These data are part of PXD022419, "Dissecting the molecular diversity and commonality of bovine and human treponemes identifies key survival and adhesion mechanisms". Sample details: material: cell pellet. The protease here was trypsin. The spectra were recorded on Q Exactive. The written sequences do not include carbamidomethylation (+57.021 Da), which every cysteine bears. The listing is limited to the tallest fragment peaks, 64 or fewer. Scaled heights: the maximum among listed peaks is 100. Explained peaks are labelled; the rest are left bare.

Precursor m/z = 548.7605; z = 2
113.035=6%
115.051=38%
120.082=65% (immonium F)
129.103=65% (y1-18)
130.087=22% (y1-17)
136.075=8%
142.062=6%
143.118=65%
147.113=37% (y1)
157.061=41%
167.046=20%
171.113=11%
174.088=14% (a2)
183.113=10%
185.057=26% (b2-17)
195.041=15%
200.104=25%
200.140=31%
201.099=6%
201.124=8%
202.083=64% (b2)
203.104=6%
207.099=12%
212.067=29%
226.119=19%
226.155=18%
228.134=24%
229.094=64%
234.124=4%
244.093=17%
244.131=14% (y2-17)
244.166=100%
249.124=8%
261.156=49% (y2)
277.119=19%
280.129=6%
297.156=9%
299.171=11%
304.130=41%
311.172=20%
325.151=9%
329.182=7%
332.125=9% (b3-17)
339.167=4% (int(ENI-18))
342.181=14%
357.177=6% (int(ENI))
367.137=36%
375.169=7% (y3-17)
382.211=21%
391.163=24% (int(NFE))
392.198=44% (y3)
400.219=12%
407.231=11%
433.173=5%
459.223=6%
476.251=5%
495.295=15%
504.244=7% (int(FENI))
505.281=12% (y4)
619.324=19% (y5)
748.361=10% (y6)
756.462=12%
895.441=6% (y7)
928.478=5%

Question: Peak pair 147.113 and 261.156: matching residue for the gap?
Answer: Gap of 114.043 observed, consistent with residue mass 114.043 for asparagine (N).

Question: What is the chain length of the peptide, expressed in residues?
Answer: 9 amino acid residues.

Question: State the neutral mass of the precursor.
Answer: That works out to 1095.506 Da: (m/z − 1.00728) × 2.

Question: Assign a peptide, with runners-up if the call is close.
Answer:
- SNFENIMNK	0.99

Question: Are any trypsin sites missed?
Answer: No, none.

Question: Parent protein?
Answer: Nucleotide sugar dehydrogenase (wbpA, A0A0B7GPC0, Treponema phagedenis), residues 2 to 10.

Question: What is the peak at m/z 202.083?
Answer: For m/z 202.083, the assignment is b2: the first 2 residues (SN), charge 1+.